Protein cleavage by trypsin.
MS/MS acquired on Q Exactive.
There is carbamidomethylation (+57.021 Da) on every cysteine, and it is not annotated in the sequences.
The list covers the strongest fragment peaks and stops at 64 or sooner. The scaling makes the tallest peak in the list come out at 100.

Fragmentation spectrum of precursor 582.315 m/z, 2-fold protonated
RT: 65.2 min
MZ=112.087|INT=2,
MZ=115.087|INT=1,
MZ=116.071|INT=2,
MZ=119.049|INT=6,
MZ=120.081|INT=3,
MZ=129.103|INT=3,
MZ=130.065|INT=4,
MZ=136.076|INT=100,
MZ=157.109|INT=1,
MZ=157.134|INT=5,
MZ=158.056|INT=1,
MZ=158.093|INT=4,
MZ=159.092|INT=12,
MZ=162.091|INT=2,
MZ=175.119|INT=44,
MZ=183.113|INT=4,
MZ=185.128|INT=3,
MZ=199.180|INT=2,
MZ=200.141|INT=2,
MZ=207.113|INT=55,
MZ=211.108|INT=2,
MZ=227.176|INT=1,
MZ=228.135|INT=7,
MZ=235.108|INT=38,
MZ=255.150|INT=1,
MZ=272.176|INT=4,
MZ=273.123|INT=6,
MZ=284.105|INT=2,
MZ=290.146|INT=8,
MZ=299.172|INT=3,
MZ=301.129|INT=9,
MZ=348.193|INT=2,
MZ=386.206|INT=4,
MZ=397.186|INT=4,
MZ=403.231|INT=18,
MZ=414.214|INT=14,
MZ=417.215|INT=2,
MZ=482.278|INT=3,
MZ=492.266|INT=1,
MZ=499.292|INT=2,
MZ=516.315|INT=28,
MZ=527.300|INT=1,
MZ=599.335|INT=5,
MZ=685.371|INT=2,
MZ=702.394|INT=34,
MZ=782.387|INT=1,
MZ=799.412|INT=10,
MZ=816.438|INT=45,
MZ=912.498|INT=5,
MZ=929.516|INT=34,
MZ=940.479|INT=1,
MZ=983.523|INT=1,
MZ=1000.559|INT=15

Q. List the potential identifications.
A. YALNWLIDR, 99%

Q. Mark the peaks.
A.
175.12: y1+
290.15: y2+
403.23: y3+
516.32: y4+
702.39: y5+
816.44: y6+
929.52: y7+
1000.56: y8+
235.11: b2+
348.19: b3+
157.11: y1-H2O+
158.09: y1-NH3+
273.12: y2-NH3+
386.21: y3-NH3+
499.29: y4-NH3+
685.37: y5-NH3+
799.41: y6-NH3+
912.50: y7-NH3+
983.52: y8-NH3+
492.27: y8-NH3++
207.11: a2+
157.13: internal AL-CO
185.13: internal AL
199.18: internal LI-CO
200.14: internal LN-CO
227.18: internal LI
228.14: internal LN
299.17: internal ALN
301.13: internal NW
414.21: internal LNW
527.30: internal LNWL
112.09: R-NH3 immonium
136.08: Y immonium
159.09: W immonium